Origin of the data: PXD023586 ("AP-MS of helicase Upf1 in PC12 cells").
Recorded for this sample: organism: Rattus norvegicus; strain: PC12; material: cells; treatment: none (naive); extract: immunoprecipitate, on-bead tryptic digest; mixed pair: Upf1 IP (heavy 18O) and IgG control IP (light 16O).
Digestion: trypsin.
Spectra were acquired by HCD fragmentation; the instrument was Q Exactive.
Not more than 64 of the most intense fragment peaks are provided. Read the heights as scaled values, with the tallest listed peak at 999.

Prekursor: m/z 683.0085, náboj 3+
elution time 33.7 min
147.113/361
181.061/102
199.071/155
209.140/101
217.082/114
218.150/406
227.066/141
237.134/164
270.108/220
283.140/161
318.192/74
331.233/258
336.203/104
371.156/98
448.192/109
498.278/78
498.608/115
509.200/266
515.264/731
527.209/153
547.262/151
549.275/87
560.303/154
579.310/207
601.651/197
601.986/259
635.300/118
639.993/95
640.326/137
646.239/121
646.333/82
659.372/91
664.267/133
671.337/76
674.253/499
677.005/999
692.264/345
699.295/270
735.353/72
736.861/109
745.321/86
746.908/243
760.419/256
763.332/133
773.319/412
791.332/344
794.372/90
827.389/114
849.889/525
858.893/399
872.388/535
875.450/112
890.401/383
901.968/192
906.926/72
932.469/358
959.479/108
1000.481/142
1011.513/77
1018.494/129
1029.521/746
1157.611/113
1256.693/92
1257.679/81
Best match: EDGN(-17.03)GVHVVKPGDTVNDIAK 0.70; else none of these 0.30
Measured neutral mass: 2046.004 Da
Peaks accounted for: 147.113 -> y1 | 209.140 -> VH-CO internal | 217.082 -> a2 | 218.150 -> y2 | 227.066 -> b2-H2O | 237.134 -> VH internal | 270.108 -> PGD internal | 331.233 -> y3 | 336.203 -> VHV internal | 371.156 -> PGDT internal | 515.264 -> y10^2 | 549.275 -> b11-H2O^2 | 560.303 -> y5 | 579.310 -> y11^2 | 601.651 -> y18^3 | 601.986 -> y18^3 13C | 635.300 -> b13-H2O^2 | 639.993 -> y19^3 | 640.326 -> y19^3 13C | 659.372 -> y6 | 664.267 -> a7 | 674.253 -> b7-H2O | 677.005 -> prec-H2O^3 | 692.264 -> b7 | 735.353 -> b15-H2O^2 | 746.908 -> y14^2 | 760.419 -> y7 | 763.332 -> a8 | 773.319 -> b8-H2O | 791.332 -> b8 | 849.889 -> b17-H2O^2 | 858.893 -> b17^2 | 872.388 -> b9-H2O | 875.450 -> y8 | 890.401 -> b9 | 901.968 -> y18^2 | 906.926 -> b18-NH3^2 | 932.469 -> y9 | 959.479 -> y19^2 | 1000.481 -> b10-H2O | 1011.513 -> y10-H2O | 1018.494 -> b10 | 1029.521 -> y10 | 1157.611 -> y11 | 1256.693 -> y12